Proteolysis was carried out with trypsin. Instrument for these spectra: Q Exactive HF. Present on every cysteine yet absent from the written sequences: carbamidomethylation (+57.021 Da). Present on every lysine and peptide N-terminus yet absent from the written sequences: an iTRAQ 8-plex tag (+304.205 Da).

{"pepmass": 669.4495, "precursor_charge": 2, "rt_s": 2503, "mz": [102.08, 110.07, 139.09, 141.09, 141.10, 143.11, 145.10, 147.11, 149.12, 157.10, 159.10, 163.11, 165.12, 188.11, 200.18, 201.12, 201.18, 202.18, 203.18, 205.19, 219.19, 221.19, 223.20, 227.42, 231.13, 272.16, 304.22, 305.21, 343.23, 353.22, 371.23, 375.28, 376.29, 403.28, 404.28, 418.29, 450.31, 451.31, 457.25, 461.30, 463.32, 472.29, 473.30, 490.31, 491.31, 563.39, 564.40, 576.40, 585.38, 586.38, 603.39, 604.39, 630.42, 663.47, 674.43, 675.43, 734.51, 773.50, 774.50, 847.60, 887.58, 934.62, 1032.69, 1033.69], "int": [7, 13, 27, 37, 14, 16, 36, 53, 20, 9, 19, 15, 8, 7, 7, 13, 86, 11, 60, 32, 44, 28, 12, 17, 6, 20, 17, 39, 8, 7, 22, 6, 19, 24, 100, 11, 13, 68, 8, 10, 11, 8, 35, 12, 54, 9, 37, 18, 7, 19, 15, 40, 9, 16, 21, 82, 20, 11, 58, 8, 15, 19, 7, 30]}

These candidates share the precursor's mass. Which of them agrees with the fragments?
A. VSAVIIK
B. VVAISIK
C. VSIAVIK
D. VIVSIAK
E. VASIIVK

Candidate C. b and y ions with a match: 8 for A, 6 for B, 12 for C, 4 for D and 6 for E.

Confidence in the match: 99%
Peaks accounted for:
201.12  SI internal
272.16  SIA internal
376.29  a1
404.28  b1
451.31  y1
463.32  a2
473.30  b2-H2O
491.31  b2
564.40  y2
576.40  a3
586.38  b3-H2O
604.39  b3
663.47  y3
675.43  b4
734.51  y4
774.50  b5
847.60  y5
887.58  b6
934.62  y6